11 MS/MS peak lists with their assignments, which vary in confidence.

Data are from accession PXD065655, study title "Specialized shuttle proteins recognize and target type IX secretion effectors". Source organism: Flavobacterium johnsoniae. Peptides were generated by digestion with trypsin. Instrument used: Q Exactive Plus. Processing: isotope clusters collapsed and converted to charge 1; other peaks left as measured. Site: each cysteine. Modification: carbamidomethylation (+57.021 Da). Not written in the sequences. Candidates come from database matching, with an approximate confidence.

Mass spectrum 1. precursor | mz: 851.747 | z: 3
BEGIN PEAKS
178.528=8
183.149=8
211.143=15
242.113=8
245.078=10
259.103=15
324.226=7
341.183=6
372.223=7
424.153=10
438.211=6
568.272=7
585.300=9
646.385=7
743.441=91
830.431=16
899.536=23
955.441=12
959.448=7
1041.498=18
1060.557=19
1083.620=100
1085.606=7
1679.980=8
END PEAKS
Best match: SGNLNVDEFAFEM[Oxidation]PSGVPASLLSR
Conf.: 90%
Also possible: none
Precursor neutral mass: 2552.219 Da
Fragment matches:
m/z 242.113: int PSG
m/z 245.078: int DE
m/z 259.103: b3
m/z 341.183: int PSGV
m/z 372.223: y7++
m/z 424.153: int FEM[Oxidation]
m/z 568.272: b6-NH3
m/z 585.300: b6
m/z 646.385: y6
m/z 743.441: y7
m/z 899.536: y9
m/z 1083.620: y11

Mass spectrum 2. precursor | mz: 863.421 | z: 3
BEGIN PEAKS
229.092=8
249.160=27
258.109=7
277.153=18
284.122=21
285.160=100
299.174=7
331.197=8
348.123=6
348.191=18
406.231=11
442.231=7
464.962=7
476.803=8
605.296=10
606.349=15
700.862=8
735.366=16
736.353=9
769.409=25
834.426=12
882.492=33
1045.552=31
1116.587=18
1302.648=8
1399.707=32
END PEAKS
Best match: IYAADAINNQDPGEAYIYSLTGTK
Conf.: 90%
Also possible: none
Precursor neutral mass: 2587.241 Da
Fragment matches:
m/z 229.092: int NN
m/z 249.160: a2
m/z 258.109: int AAD
m/z 277.153: b2
m/z 284.122: int PGE
m/z 348.191: b3
m/z 406.231: y4
m/z 605.296: b6
m/z 606.349: y6
m/z 769.409: y7
m/z 882.492: y8
m/z 1045.552: y9
m/z 1116.587: y10
m/z 1302.648: y12
m/z 1399.707: y13

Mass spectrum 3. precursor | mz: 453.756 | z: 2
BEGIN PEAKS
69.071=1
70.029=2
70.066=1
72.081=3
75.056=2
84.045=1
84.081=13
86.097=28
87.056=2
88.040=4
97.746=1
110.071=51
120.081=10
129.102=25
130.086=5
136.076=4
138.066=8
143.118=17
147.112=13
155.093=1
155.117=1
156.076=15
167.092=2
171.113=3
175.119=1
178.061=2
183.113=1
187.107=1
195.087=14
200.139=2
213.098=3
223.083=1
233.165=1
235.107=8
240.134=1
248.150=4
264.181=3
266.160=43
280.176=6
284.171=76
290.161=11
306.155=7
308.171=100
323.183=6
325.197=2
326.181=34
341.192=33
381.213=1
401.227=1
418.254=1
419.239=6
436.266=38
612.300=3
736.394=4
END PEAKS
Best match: GINIQFSK
Conf.: 85%
Also possible: none of these 15%
Precursor neutral mass: 905.497 Da
Fragment matches:
m/z 84.045: immonium Q-NH3
m/z 84.081: immonium K-NH3
m/z 86.097: immonium L/I
m/z 87.056: immonium N
m/z 120.081: immonium F
m/z 129.102: y1-H2O
m/z 130.086: y1-NH3
m/z 143.118: a2
m/z 147.112: y1
m/z 171.113: b2
m/z 381.213: y3
m/z 736.394: y6

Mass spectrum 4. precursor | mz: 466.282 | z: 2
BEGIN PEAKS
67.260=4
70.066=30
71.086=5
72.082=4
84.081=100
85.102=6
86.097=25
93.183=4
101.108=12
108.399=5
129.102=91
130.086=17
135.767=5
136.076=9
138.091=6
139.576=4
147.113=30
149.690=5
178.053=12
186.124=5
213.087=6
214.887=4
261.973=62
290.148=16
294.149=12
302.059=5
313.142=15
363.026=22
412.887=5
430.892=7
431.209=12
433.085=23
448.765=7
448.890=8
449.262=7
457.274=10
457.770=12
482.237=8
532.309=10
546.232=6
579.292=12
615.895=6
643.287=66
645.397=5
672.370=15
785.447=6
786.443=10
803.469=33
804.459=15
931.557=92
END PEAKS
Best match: KGTIGTNLK
Conf.: 99%
Also possible: none
Precursor neutral mass: 930.549 Da
Fragment matches:
m/z 84.081: immonium K-NH3
m/z 86.097: immonium L/I
m/z 101.108: a1
m/z 129.102: y1-H2O
m/z 130.086: y1-NH3
m/z 147.113: y1
m/z 186.124: b2
m/z 457.274: b5
m/z 457.770: precursor-NH3++
m/z 532.309: y5
m/z 645.397: y6
m/z 672.370: b7
m/z 785.447: b8
m/z 786.443: y8-NH3
m/z 803.469: y8
m/z 931.557: precursor

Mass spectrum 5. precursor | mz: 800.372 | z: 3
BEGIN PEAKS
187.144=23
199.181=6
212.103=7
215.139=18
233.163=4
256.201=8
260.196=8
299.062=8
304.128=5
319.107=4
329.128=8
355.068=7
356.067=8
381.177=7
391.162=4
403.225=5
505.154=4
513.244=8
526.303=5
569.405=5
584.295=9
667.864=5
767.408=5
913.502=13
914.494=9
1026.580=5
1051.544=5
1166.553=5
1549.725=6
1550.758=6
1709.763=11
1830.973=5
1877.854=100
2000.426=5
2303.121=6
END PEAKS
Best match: ITSGYPACGYTHDNYLYYLK
Conf.: 90%
Also possible: none
Precursor neutral mass: 2398.094 Da
Fragment matches:
m/z 187.144: a2
m/z 215.139: b2
m/z 260.196: y2
m/z 329.128: int PAC
m/z 1549.725: y12
m/z 1709.763: y13
m/z 1877.854: y15

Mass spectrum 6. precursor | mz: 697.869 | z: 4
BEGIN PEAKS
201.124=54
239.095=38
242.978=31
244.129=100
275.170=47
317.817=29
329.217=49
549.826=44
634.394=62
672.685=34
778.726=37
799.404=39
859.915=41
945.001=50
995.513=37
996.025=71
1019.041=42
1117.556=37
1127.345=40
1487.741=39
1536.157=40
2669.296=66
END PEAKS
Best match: SIGVVTNQTGIM[Oxidation]EDKTHLVDFLVQK
Conf.: 80%
Also possible: SVGIVTNQTGIM[Oxidation]EDKTHLVDFLVQK 10%
Precursor neutral mass: 2787.447 Da
Fragment matches for the first candidate:
m/z 201.124: b2
m/z 275.170: y2
m/z 549.826: y9++
m/z 634.394: y5
m/z 945.001: y16++
m/z 995.513: y17++

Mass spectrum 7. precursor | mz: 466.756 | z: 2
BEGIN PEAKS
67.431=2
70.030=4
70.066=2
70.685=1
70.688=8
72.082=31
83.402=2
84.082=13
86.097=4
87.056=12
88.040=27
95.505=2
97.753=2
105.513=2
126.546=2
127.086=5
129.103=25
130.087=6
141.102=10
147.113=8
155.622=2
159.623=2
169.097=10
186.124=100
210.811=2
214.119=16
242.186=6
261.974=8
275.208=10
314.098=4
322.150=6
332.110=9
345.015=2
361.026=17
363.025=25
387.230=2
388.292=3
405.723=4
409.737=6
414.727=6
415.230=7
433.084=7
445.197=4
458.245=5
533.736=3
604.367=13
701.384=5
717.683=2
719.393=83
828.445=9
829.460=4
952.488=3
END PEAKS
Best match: NVDSELKK
Conf.: 99%
Also possible: none
Precursor neutral mass: 931.497 Da
Fragment matches:
m/z 72.082: immonium V
m/z 84.082: immonium K-NH3
m/z 86.097: immonium L/I
m/z 87.056: a1
m/z 88.040: immonium D
m/z 129.103: y1-H2O
m/z 130.087: y1-NH3
m/z 147.113: y1
m/z 186.124: a2
m/z 214.119: b2
m/z 242.186: int LK
m/z 275.208: y2
m/z 314.098: int DSE-H2O
m/z 332.110: int DSE
m/z 388.292: y3
m/z 409.737: y7++
m/z 445.197: int DSEL
m/z 458.245: precursor-NH3++
m/z 604.367: y5
m/z 701.384: y6-H2O
m/z 719.393: y6

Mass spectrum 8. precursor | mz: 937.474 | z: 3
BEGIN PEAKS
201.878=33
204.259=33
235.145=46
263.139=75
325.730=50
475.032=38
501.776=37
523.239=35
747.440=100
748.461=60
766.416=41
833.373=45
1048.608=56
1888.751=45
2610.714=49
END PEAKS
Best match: VYYTIGNNIYSM[Oxidation]AANATSLPATALFK
Conf.: 60%
Also possible: none of these 40%
Precursor neutral mass: 2809.400 Da
Fragment matches:
m/z 235.145: a2
m/z 263.139: b2
m/z 747.440: y7
m/z 1048.608: y10

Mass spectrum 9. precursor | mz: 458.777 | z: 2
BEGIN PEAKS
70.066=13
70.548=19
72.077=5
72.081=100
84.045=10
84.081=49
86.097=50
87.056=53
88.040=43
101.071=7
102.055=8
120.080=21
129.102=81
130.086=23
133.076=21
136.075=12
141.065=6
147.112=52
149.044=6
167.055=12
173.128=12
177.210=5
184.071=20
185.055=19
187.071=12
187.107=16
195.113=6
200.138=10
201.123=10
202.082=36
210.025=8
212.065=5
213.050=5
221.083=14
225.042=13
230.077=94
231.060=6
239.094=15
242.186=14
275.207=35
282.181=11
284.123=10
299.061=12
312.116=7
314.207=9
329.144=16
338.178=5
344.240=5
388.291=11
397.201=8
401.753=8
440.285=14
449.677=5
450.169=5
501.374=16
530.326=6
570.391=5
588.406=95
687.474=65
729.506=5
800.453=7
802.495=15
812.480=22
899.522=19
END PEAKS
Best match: NDVSLLKK
Conf.: 99%
Also possible: none
Precursor neutral mass: 915.539 Da
Fragment matches:
m/z 72.081: immonium V
m/z 84.081: immonium K-NH3
m/z 86.097: immonium L/I
m/z 87.056: a1
m/z 88.040: immonium D
m/z 129.102: y1-H2O
m/z 130.086: y1-NH3
m/z 147.112: y1
m/z 173.128: int SL-CO
m/z 187.107: int VS
m/z 201.123: int SL
m/z 202.082: a2
m/z 212.065: b2-H2O
m/z 213.050: b2-NH3
m/z 230.077: b2
m/z 242.186: int LK
m/z 275.207: y2
m/z 312.116: b3-NH3
m/z 314.207: int SLL
m/z 329.144: b3
m/z 344.240: y6++
m/z 388.291: y3
m/z 401.753: y7++
m/z 501.374: y4
m/z 570.391: y5-H2O
m/z 588.406: y5
m/z 687.474: y6
m/z 802.495: y7

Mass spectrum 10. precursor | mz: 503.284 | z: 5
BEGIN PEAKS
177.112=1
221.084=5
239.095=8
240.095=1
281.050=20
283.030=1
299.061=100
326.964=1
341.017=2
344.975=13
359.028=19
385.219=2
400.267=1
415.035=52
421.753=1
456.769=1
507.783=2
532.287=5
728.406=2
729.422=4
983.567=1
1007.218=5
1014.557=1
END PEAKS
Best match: RLDFPVLAAPAVTFGDITEVPKR
Conf.: 90%
Also possible: none
Precursor neutral mass: 2511.384 Da
Fragment matches:
m/z 385.219: b3
m/z 400.267: y3
m/z 421.753: y7++
m/z 456.769: b8++
m/z 507.783: y9++
m/z 532.287: b4
m/z 728.406: b6
m/z 729.422: y6
m/z 983.567: b9
m/z 1014.557: y9

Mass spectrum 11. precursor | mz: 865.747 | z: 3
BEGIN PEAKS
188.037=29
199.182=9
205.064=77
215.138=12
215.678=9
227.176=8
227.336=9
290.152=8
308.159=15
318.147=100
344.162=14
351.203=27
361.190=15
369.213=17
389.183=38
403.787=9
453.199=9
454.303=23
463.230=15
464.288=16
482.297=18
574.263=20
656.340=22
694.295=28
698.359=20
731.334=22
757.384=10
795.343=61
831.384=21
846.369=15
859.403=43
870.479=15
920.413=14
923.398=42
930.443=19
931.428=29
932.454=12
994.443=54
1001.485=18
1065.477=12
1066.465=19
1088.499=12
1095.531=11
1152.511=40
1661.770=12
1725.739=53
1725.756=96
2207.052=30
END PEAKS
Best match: GM[Oxidation]LAPGITLPGSFGQSAAQTNSGNM[Oxidation]R
Conf.: 90%
Also possible: none
Precursor neutral mass: 2594.219 Da
Fragment matches:
m/z 205.064: b2
m/z 215.138: int IT
m/z 290.152: a3
m/z 318.147: b3
m/z 361.190: a4
m/z 369.213: int PGIT
m/z 389.183: b4
m/z 453.199: y8-H2O++
m/z 482.297: int PGITL
m/z 574.263: int PGSFGQ
m/z 656.340: b7
m/z 694.295: y6
m/z 757.384: b8
m/z 795.343: y7
m/z 859.403: y8-CH4SO
m/z 870.479: b9
m/z 923.398: y8
m/z 930.443: y9-CH4SO
m/z 994.443: y9
m/z 1065.477: y10
m/z 1095.531: y22-NH3++
m/z 1152.511: y11
m/z 1661.770: y17-CH4SO
m/z 1725.756: y17
m/z 2207.052: y22